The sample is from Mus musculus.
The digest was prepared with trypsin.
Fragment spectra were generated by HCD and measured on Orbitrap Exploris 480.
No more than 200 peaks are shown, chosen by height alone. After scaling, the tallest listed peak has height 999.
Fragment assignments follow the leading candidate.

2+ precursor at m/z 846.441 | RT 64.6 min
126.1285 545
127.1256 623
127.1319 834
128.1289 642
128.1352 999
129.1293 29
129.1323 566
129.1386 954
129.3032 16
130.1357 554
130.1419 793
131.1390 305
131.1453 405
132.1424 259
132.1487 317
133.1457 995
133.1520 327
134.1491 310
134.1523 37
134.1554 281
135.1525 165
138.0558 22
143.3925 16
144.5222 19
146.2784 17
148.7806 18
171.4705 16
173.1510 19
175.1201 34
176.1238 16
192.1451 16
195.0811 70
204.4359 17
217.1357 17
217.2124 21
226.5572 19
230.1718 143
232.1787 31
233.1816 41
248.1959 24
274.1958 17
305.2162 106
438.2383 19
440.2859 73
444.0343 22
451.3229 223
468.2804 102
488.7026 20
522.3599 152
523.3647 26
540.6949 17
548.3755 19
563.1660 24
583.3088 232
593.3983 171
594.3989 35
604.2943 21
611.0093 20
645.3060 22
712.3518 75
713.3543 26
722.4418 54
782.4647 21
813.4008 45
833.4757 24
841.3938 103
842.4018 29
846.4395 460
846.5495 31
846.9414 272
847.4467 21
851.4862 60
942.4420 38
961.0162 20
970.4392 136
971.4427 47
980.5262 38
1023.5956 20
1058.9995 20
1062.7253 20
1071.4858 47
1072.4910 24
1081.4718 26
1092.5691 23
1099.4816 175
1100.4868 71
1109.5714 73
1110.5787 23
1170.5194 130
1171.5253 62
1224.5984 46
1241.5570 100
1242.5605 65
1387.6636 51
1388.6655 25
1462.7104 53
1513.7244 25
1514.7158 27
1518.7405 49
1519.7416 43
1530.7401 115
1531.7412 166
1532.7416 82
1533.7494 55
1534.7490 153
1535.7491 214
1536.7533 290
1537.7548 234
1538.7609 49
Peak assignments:
451.3229  y1
522.3599  y2
593.3983  y3
722.4418  y4
851.4862  y5
980.5262  y6
1109.5714  y7
1224.5984  y8
468.2804  b1
583.3088  b2
712.3518  b3
841.3938  b4
970.4392  b5
1099.4816  b6
1170.5194  b7
1241.5570  b8
833.4757  y5-H2O
604.2943  y8-NH3^2
1081.4718  b6-H2O
440.2859  a1
813.4008  a4
942.4420  a5
1071.4858  a6
846.4395  precursor^2
305.2162  cleaved tag
126.1285  reporter ion
127.1256  reporter ion
127.1319  reporter ion
128.1289  reporter ion
128.1352  reporter ion
129.1293  reporter ion
129.1323  reporter ion
129.1386  reporter ion
130.1357  reporter ion
130.1419  reporter ion
131.1390  reporter ion
131.1453  reporter ion
132.1424  reporter ion
132.1487  reporter ion
133.1457  reporter ion
133.1520  reporter ion
134.1491  reporter ion
134.1523  reporter ion
134.1554  reporter ion
135.1525  reporter ion
523.3647  y2 M+1
594.3989  y3 M+1
713.3543  b3 M+1
842.4018  b4 M+1
846.9414  precursor^2 M+1
847.4467  precursor^2 M+2
971.4427  b5 M+1
1072.4910  a6 M+1
1100.4868  b6 M+1
1110.5787  y7 M+1
1171.5253  b7 M+1
1242.5605  b8 M+1
Top candidate: (tmtpro)-YDEEEEAAK(tmtpro)
Confidence: firm, 99%
Monoisotopic mass: 1690.8547 Da
Backbone bonds with an ion: 8 of 8
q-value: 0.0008
From protein: Glycogen [starch] synthase, muscle (Gys1, Q9Z1E4)
Measured neutral mass: 1690.867 Da